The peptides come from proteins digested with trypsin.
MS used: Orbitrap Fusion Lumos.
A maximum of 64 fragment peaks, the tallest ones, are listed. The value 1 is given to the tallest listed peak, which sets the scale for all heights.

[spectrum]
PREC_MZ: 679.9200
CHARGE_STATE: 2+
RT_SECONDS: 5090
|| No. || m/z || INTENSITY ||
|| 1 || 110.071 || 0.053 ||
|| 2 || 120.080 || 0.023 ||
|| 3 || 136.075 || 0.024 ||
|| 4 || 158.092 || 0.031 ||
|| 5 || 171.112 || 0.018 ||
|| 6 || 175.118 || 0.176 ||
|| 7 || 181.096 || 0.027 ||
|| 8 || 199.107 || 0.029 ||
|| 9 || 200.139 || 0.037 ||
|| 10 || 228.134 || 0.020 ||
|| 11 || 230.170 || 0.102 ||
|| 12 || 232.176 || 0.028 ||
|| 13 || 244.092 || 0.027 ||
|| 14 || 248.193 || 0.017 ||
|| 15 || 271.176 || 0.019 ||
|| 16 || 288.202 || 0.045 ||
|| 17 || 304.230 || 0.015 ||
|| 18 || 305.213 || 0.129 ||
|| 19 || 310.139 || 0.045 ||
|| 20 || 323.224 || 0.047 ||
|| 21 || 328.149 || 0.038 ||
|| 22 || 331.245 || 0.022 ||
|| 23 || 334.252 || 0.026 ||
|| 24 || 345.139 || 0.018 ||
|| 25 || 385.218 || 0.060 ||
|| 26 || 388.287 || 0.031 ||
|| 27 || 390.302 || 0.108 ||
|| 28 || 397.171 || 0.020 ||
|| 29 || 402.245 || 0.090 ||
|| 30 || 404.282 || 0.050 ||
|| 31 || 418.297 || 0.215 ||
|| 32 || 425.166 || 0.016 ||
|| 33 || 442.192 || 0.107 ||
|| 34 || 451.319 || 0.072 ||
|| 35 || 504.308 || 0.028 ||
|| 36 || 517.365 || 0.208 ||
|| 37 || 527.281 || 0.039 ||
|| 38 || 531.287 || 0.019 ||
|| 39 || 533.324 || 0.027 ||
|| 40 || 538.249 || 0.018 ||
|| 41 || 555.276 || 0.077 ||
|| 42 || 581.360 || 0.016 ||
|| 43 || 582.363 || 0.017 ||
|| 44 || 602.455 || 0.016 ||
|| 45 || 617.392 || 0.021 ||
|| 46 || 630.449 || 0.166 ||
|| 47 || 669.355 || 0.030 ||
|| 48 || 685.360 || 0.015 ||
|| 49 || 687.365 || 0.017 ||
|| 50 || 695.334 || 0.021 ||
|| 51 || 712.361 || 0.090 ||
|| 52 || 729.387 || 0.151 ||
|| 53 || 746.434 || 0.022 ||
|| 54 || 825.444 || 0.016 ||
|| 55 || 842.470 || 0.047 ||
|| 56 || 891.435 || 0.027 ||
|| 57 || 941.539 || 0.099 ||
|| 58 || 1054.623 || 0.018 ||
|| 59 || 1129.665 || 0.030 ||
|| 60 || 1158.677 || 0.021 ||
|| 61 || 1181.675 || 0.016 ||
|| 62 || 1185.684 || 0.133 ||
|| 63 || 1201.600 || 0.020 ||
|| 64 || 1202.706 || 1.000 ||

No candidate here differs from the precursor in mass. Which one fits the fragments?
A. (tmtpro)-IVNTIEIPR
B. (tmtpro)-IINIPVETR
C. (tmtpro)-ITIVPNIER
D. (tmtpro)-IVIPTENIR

Choice D, (tmtpro)-IVIPTENIR. Per candidate, the matched b and y ions number 5 for A, 3 for B, 4 for C and 10 for D.

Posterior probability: 99%
Fragment ions:
| m/z | ion |
|---|---|
| 418.30 | b1 |
| 517.37 | b2 |
| 175.12 | y1 |
| 630.45 | b3 |
| 729.39 | y6 |
| 305.21 | whole tag |
| 390.30 | a1 |
| 442.19 | internal-PTEN |
| 941.54 | y8 |
| 402.25 | y3 |
| 712.36 | y6-NH3 |
| 555.28 | internal-PTENI |
| 385.22 | y3-NH3 |
| 842.47 | y7 |
| 310.14 | internal-PTE-H2O |
| 288.20 | y2 |
| 328.15 | internal-PTE |
| 158.09 | y1-NH3 |
| 271.18 | y2-NH3 |
| 531.29 | y4 |
| 345.14 | internal-TEN |
| 602.46 | a3 |
| 825.44 | y7-NH3 |